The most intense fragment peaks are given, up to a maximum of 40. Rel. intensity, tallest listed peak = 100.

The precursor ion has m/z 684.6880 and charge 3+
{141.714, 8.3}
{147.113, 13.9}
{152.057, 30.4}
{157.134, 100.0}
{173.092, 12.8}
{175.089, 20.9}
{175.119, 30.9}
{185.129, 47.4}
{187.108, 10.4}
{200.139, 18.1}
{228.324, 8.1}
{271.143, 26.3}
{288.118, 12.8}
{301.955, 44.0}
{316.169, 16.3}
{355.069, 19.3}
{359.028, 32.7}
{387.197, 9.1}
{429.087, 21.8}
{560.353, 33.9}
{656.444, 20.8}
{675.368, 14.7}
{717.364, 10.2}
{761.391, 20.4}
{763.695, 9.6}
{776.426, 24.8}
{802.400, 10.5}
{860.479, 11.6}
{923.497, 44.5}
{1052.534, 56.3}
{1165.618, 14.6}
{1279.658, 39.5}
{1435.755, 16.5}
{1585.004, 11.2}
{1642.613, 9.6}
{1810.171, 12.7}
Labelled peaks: y1 = 175.119, y5 = 560.353, y6 = 675.368, y7 = 776.426, y8 = 923.497, y9 = 1052.534, y10 = 1165.618, y11 = 1279.658, y13 = 1435.755, b2 = 185.129, b3 = 316.169, y3-17^2 = 200.139, a2 = 157.134, int AT = 173.092, int TEG = 288.118
Hits:
- ALMATEGVNIEFTDSGIKR (0.99)
PTMs: none
Theoretical neutral mass: 2051.0357 Da
Error: +3.1 ppm
Bond coverage: 11 of 18
Neutral mass: 2051.042 Da

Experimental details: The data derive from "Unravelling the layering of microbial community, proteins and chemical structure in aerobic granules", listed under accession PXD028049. Protein cleavage by trypsin. The spectra were recorded on Q Exactive HF.